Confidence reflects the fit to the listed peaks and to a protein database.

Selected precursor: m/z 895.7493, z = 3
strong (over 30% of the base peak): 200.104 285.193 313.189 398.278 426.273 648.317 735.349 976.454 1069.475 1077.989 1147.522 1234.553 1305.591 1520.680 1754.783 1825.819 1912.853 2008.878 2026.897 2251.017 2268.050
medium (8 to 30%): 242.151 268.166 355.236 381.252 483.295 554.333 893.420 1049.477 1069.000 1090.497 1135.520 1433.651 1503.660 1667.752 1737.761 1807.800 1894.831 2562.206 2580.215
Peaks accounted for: no assignments
Possible identities: unknown

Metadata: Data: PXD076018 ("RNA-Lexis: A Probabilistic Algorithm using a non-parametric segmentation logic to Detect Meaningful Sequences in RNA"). In terms of species, the sample is from Homo sapiens. Protease for the digest: trypsin. The mass spectrometer was Orbitrap Exploris 480. Charge deconvolution was applied to those fragments whose charge was readable.